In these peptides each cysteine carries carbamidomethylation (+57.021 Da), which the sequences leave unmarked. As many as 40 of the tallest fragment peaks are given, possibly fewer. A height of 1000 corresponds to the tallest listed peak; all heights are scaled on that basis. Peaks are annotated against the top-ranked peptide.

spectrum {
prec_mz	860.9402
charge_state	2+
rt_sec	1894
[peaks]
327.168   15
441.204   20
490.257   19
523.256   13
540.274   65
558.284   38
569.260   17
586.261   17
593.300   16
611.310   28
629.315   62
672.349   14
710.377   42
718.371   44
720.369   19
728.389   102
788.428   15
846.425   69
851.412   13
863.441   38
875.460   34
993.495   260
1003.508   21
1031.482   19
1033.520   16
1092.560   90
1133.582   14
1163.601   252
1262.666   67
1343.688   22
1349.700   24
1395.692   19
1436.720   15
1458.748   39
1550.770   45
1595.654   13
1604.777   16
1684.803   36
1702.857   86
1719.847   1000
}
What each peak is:
ion	m/z
y5	490.257
y7	718.371
y8	846.425
y9	993.495
y10	1092.560
y11	1163.601
y12	1262.666
y13	1349.700
y14	1436.720
y15	1550.770
b6	558.284
b7	629.315
b8	728.389
b9	875.460
b10	1003.508
b5-18	441.204
b6-18	540.274
b7-18	611.310
b8-18	710.377
Call: GINSSVAVFQDISGQAK (prob. 99%)
Molecular formula: C74H121N21O26
Calculated monoisotopic mass: 1719.8792 Da
Precursor error: -7.7 ppm
Intensity explained: 47%
Cleavages seen: 10 of 16
From protein: Ketol-acid reductoisomerase, mitochondrial (PDIGIT_LOCUS3284, A0A9W4XM89)
Position in protein: 223-239
Taxon: Periconia digitata
Observed mass: 1719.866 Da
Stretches of unproven order: G1-I2, D11-I12, S13-K17

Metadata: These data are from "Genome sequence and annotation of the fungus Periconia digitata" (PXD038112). The sample is from Periconia digitata. Enzyme: trypsin. Acquisition was done on timsTOF Pro.